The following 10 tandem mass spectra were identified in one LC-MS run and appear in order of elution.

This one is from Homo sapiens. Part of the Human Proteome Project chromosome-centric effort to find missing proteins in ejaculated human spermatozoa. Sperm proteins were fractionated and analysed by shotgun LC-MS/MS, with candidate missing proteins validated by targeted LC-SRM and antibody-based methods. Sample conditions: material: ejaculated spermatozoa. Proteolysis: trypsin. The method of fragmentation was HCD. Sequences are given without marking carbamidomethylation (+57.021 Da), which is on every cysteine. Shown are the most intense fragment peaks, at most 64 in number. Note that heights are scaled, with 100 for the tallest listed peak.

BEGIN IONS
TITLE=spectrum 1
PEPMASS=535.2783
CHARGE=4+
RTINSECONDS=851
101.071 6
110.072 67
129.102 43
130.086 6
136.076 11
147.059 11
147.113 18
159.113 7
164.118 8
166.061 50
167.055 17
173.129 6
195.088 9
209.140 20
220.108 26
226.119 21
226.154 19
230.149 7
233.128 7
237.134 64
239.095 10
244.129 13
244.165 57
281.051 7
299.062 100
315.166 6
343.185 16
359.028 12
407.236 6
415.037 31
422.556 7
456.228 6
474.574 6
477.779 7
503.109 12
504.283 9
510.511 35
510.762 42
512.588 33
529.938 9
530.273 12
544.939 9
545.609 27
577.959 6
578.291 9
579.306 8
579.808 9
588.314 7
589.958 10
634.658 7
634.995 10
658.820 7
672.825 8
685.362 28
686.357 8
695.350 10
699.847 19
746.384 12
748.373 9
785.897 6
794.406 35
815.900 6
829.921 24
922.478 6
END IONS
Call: VHGSVAPPREQPHQNPYPK (very strong, 99%)
Modified residues: none
Organism: Homo sapiens
Order not shown by the fragments: G3-V5, P7-Q11, P12-H13, Q14-N15
Assignments:
- 101.071: Imm-Q
- 110.072: Imm-H
- 129.102: y1-H2O
- 130.086: y1-NH3
- 136.076: Imm-Y
- 147.113: y1
- 209.140: a2
- 226.154: y2-H2O
- 237.134: b2
- 244.129: y4-NH3++
- 244.165: y2
- 315.166: internal-GSVA
- 504.283: y4
- 510.511: y18++++
- 510.762: y18++++ isotope
- 529.938: y13+++
- 530.273: y13+++ isotope
- 545.609: b15+++
- 577.959: b16+++
- 578.291: b16+++ isotope
- 579.808: b11++
- 634.658: y17+++
- 634.995: y17+++ isotope
- 746.384: y6
- 785.897: y13-NH3++
- 794.406: y13++
- 829.921: y14++

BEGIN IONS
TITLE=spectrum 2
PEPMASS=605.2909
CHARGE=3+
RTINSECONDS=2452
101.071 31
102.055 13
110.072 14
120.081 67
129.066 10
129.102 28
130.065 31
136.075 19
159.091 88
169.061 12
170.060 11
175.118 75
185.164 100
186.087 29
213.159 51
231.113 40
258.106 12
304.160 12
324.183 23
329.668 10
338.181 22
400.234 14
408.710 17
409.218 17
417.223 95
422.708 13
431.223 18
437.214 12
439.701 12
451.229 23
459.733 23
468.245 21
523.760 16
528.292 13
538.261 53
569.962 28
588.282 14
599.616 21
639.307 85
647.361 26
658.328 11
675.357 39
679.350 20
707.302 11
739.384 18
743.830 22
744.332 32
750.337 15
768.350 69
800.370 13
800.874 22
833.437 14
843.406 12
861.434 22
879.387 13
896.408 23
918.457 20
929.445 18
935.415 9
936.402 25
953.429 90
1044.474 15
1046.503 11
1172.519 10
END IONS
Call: KRDQFWGQETSFER (very strong, 99%)
Modified residues: none
Organism: Homo sapiens
Order not shown by the fragments: K1-D3
Assignments:
- 101.071: Imm-Q
- 102.055: Imm-E
- 120.081: Imm-F
- 159.091: Imm-W
- 175.118: y1
- 186.087: internal-GQ
- 258.106: internal-QE
- 304.160: y2
- 329.668: b5-NH3++
- 338.181: b5++
- 400.234: b3
- 422.708: b6-NH3++
- 431.223: b6++
- 439.701: y7-H2O++
- 451.229: y3
- 459.733: b7++
- 523.760: b8++
- 528.292: b4
- 538.261: y4
- 588.282: b9++
- 599.616: prec-NH3+++
- 639.307: y5
- 647.361: a5
- 658.328: b5-NH3
- 675.357: b5
- 750.337: y6-H2O
- 768.350: y6
- 833.437: a6
- 861.434: b6
- 879.387: y7-NH3
- 896.408: y7
- 918.457: b7
- 935.415: y8-H2O
- 936.402: y8-NH3
- 953.429: y8

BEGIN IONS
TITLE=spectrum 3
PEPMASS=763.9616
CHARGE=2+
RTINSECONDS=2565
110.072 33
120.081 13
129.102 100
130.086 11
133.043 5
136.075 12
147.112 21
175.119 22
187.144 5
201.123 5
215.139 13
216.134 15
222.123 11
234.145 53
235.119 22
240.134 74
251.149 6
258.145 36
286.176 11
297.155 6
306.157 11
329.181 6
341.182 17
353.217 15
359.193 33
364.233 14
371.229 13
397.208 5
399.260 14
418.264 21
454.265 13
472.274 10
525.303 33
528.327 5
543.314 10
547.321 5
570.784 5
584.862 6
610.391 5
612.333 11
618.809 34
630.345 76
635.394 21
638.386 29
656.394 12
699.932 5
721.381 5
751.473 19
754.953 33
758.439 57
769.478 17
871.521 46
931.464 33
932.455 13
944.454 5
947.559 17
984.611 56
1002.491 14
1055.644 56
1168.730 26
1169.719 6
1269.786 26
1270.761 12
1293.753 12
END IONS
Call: EKTLALIKPDAISK (very strong, 99%)
Modified residues: none
Organism: Homo sapiens
Order not shown by the fragments: E1-K2, P9-D10, A11-I12
Assignments:
- 129.102: y1-H2O
- 130.086: y1-NH3
- 147.112: y1
- 187.144: internal-TL-CO
- 201.123: internal-IS
- 215.139: internal-TL
- 216.134: y2-H2O
- 234.145: y2
- 240.134: b2-H2O
- 258.145: b2
- 286.176: internal-TLA
- 341.182: b3-H2O
- 359.193: b3
- 397.208: internal-PDAI
- 399.260: internal-TLAL
- 418.264: y4
- 454.265: b4-H2O
- 472.274: b4
- 525.303: b5-H2O
- 528.327: y10++
- 543.314: b5
- 584.862: y11++
- 612.333: y6-H2O
- 630.345: y6
- 635.394: y12++
- 638.386: b6-H2O
- 656.394: b6
- 751.473: b7-H2O
- 754.953: prec-H2O++
- 758.439: y7
- 769.478: b7
- 871.521: y8
- 984.611: y9
- 1055.644: y10
- 1168.730: y11
- 1269.786: y12
- 1293.753: b12

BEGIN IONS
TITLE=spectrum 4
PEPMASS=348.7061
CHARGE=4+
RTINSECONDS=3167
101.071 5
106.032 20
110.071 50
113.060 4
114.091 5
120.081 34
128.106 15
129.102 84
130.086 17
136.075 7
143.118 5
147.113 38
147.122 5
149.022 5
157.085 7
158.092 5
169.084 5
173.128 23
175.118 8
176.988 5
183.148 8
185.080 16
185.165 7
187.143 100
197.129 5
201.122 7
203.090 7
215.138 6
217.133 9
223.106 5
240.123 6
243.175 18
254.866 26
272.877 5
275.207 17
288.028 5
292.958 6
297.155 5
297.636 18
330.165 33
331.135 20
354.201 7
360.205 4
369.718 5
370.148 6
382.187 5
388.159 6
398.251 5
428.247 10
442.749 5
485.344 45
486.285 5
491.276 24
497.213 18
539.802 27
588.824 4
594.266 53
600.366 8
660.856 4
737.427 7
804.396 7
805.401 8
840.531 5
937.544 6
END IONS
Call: VTIPPFHDPLKK (very strong, 99%)
Modified residues: none
Organism: Homo sapiens
Order not shown by the fragments: V1-T2, P9-L10
Assignments:
- 110.071: Imm-H
- 120.081: Imm-F
- 129.102: y1-H2O
- 130.086: y1-NH3
- 147.113: y1
- 173.128: a2
- 201.122: b2
- 243.175: y4++
- 275.207: y2
- 360.205: y9+++
- 382.187: internal-PFH
- 442.749: y7++
- 485.344: y4
- 491.276: y8++
- 497.213: internal-PFHD
- 539.802: y9++
- 594.266: internal-PPFHD
- 600.366: y5
- 737.427: y6

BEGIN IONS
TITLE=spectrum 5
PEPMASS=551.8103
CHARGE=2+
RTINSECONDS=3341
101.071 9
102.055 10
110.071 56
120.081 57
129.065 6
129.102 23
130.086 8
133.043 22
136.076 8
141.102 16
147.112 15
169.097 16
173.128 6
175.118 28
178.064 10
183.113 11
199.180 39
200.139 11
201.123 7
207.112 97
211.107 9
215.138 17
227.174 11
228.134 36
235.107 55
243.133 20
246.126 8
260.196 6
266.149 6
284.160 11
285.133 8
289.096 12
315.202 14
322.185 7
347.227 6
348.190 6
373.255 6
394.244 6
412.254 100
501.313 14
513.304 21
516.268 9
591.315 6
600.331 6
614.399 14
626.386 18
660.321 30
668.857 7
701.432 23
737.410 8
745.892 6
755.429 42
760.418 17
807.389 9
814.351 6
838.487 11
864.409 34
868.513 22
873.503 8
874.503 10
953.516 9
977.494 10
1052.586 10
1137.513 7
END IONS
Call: SFIELTPPAK (very strong, 99%)
Modified residues: none
Organism: Homo sapiens
Order not shown by the fragments: S1-F2, P8-A9
Assignments:
- 102.055: Imm-E
- 120.081: Imm-F
- 129.102: y1-H2O
- 130.086: y1-NH3
- 141.102: internal-PA-CO
- 147.112: y1
- 169.097: internal-PA
- 200.139: y2-H2O
- 201.123: y2-NH3
- 207.112: a2
- 215.138: internal-LT
- 235.107: b2
- 243.133: internal-IE
- 266.149: internal-PPA
- 315.202: y3
- 348.190: b3
- 394.244: y4-H2O
- 412.254: y4
- 513.304: y5
- 626.386: y6
- 737.410: y7-H2O
- 755.429: y7
- 868.513: y8

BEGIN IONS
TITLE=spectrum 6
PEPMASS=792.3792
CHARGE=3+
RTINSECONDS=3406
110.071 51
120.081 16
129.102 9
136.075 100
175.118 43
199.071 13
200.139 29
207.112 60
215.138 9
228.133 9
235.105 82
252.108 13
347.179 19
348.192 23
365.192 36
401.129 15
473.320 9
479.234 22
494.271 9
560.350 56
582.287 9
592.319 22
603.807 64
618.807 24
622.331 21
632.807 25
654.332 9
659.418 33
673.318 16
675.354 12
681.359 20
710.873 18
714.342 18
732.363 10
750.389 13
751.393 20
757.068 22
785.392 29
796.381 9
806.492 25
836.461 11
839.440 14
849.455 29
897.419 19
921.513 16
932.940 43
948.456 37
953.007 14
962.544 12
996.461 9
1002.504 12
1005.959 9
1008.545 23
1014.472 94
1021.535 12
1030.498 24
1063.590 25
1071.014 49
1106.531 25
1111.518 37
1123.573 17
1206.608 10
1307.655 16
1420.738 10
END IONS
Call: YAIYAYREPHYYYQFTAR (very strong, 99%)
Modified residues: none
Organism: Homo sapiens
Order not shown by the fragments: Y6-E8, P9-H10, F15-A17
Assignments:
- 110.071: Imm-H
- 120.081: Imm-F
- 136.075: Imm-Y
- 175.118: y1
- 207.112: a2
- 235.105: b2
- 348.192: b3
- 494.271: y4
- 582.287: b5
- 622.331: y5
- 632.807: b10++
- 673.318: y10++
- 714.342: b11++
- 785.392: y6
- 897.419: y13++
- 932.940: y14++
- 948.456: y7
- 1002.504: a8
- 1005.959: b15-H2O++
- 1014.472: y15++
- 1030.498: b8
- 1071.014: y16++
- 1106.531: y17++
- 1111.518: y8

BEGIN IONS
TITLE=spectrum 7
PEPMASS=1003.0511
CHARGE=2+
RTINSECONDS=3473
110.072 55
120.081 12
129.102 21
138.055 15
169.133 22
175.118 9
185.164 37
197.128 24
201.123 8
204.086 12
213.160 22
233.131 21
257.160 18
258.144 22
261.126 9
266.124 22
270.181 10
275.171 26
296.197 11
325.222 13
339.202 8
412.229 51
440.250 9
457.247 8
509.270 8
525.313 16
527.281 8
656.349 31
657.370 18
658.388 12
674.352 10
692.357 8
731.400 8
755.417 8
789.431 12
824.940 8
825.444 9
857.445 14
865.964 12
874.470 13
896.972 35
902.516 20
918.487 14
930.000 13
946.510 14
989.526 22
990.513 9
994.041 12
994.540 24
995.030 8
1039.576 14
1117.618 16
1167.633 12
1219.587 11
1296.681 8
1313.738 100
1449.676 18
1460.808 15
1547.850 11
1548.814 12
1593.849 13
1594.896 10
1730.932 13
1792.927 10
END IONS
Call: IVGSTSFPVKAYVMLHQK (very strong, 99%)
Modified residues: none
Organism: Homo sapiens
Order not shown by the fragments: P8-V9
Assignments:
- 110.072: Imm-H
- 120.081: Imm-F
- 129.102: y1-H2O
- 169.133: internal-PV-CO
- 185.164: a2
- 197.128: internal-PV
- 213.160: b2
- 257.160: y2-H2O
- 258.144: y2-NH3
- 266.124: internal-HQ
- 270.181: b3
- 275.171: y2
- 325.222: internal-PVK
- 339.202: b4-H2O
- 412.229: y3
- 440.250: b5-H2O
- 525.313: y4
- 527.281: b6-H2O
- 656.349: y5
- 657.370: y11++
- 658.388: internal-PVKAYV
- 674.352: b7-H2O
- 692.357: b7
- 755.417: y6
- 824.940: y14++
- 825.444: y14++ isotope
- 857.445: b16-NH3++
- 865.964: b16++
- 896.972: y16++
- 918.487: y7
- 930.000: b17++
- 946.510: y17++
- 989.526: y8
- 994.041: prec-H2O++
- 994.540: prec-NH3++
- 1117.618: y9
- 1313.738: y11
- 1460.808: y12
- 1547.850: y13
- 1593.849: b15
- 1730.932: b16
- 1792.927: y16

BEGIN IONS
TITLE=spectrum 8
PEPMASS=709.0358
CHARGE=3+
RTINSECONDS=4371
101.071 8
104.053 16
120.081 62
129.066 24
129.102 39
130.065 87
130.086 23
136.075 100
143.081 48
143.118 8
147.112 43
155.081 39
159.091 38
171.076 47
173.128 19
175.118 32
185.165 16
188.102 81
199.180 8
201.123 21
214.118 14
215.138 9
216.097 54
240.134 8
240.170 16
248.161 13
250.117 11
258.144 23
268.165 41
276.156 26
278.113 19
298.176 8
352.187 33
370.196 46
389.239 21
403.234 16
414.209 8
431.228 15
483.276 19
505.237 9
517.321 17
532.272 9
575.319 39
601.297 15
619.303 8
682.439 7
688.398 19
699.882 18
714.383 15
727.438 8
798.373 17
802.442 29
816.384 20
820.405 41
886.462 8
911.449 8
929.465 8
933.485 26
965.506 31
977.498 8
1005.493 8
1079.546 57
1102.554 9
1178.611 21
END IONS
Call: NTPGIYTSLVNYNLWIEK (very strong, 99%)
Modified residues: none
Organism: Homo sapiens
Order not shown by the fragments: N1-T2, P3-L9
Assignments:
- 129.102: y1-H2O
- 130.086: y1-NH3
- 136.075: Imm-Y
- 147.112: y1
- 159.091: Imm-W
- 188.102: a2
- 216.097: b2
- 258.144: y2-H2O
- 268.165: internal-PGI
- 276.156: y2
- 389.239: y3
- 414.209: internal-NLW
- 431.228: internal-PGIY
- 505.237: internal-NYNL
- 532.272: internal-PGIYT
- 575.319: y4
- 619.303: internal-PGIYTS
- 688.398: y5
- 802.442: y6
- 816.384: b8-H2O
- 929.465: b9-H2O
- 965.506: y7
- 1079.546: y8
- 1178.611: y9

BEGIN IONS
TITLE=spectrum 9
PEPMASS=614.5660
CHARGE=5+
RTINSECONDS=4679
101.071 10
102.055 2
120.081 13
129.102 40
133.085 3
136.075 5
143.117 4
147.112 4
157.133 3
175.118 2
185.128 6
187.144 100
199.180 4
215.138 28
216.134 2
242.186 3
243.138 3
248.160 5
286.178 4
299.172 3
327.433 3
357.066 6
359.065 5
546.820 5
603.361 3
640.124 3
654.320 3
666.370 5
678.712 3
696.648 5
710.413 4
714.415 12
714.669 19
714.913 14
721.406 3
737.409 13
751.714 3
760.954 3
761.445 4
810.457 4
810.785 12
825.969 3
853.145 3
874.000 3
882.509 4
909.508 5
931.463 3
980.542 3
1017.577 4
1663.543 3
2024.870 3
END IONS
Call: TLALIKPDAISKAGEIIEIINKAGFTITK (strong, 90%)
Modified residues: none
Organism: Homo sapiens
Order not shown by the fragments: T1-L2, P7-K12, G14-E18, I20-K22, G24-I27
Assignments:
- 102.055: Imm-E
- 120.081: Imm-F
- 129.102: y1-H2O
- 147.112: y1
- 157.133: internal-LA-CO
- 185.128: internal-LA
- 187.144: a2
- 215.138: b2
- 216.134: internal-SK
- 242.186: internal-IK
- 248.160: y2
- 286.178: b3
- 546.820: y10++
- 603.361: y11++
- 666.370: y6
- 737.409: y7
- 810.457: y23+++
- 810.785: y23+++ isotope
- 853.145: y24+++
- 874.000: y16++
- 909.508: y17++

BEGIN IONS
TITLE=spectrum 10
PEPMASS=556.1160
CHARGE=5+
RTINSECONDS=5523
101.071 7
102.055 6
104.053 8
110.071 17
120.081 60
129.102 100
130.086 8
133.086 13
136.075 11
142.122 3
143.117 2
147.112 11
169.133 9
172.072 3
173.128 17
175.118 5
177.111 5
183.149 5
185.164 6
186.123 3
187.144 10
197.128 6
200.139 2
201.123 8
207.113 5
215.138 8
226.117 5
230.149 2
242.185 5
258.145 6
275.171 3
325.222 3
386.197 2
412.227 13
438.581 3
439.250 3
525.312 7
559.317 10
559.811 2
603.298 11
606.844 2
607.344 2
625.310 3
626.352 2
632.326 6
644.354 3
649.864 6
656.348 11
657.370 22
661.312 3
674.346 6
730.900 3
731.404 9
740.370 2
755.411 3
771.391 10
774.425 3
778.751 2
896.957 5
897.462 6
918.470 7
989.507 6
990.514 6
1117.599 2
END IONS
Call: LTKDSVKIVGSTSFPVKAYVMLHQK (very strong, 99%)
Modified residues: none
Organism: Homo sapiens
Order not shown by the fragments: L1-T2, K3-V6, K7-V9, G10-T12, P15-V16
Assignments:
- 101.071: Imm-Q
- 104.053: Imm-M
- 110.071: Imm-H
- 120.081: Imm-F
- 129.102: y1-H2O
- 130.086: y1-NH3
- 136.075: Imm-Y
- 147.112: y1
- 187.144: a2
- 197.128: b2-H2O
- 200.139: internal-KA
- 215.138: b2
- 230.149: internal-TK
- 242.185: internal-KI
- 258.145: y2-NH3
- 275.171: y2
- 325.222: b3-H2O
- 412.227: y3
- 438.581: y11+++
- 525.312: y4
- 559.317: y9++
- 606.844: b12-NH3++
- 607.344: b12-NH3++ isotope
- 626.352: b6-H2O
- 644.354: b6
- 649.864: b13-H2O++
- 656.348: y5
- 657.370: y11++
- 730.900: y12++
- 755.411: y6
- 774.425: y13++
- 896.957: y16++
- 897.462: y16++ isotope
- 918.470: y7
- 989.507: y8
- 990.514: y8 isotope
- 1117.599: y9